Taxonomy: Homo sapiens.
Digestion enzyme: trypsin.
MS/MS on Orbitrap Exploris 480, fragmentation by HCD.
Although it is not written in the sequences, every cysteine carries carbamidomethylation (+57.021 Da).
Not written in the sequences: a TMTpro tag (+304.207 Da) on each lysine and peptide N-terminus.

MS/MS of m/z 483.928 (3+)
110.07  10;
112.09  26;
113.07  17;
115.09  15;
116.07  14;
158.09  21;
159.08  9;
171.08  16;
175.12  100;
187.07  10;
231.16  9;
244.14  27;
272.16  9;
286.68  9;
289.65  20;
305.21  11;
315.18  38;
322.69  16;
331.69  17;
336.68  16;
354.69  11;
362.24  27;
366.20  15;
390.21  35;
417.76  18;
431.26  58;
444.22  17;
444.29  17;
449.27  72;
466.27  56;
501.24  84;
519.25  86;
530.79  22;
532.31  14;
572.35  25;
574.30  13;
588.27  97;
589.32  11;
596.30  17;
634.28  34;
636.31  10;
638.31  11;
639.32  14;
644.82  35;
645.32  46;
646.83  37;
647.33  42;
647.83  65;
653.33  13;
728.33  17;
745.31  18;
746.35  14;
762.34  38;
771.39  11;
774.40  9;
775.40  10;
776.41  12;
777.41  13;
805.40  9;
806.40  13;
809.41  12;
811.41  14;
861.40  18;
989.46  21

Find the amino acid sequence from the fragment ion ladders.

The precursor m/z of 483.928 at charge 3+ translates to a neutral mass of 1448.762 Da.

Reading from the C-terminal end, the y series starts at water plus a proton (19.018):
y1 175.12: +156.10 = R
y3 390.21: +215.09 = maybe N + T, or Q + S; order not shown
y4 519.25: +129.04 = E
y5 634.28: +115.03 = D
y6 762.34: +128.06 = Q
y7 861.40: +99.06 = V
y8 989.46: +128.06 = Q
From the last y ion to the whole peptide (MH+): 460.31 = R with the terminal +304.21

These singly charged ions give only part of the sequence: RQVQDE<gap 215.09>R.

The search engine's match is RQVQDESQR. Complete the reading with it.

SQ accounts for the 215.09 gap (calc. 215.091).
Calculated mass 1448.766 Da; observed 1448.762 Da.

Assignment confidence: confident
Annotated peaks:
immonium R-NH3: 112.09
y1-NH3+: 158.09
y1+: 175.12
b1++: 231.16
b2-NH3++: 286.68
whole tag: 305.21
y3+: 390.21
b5++: 466.27
y4-H2O+: 501.24
y4+: 519.25
b6++: 530.79
b2-NH3+: 572.35
b7++: 574.30
y5+: 634.28
y6-NH3+: 745.31
y6+: 762.34
y7+: 861.40
y8+: 989.46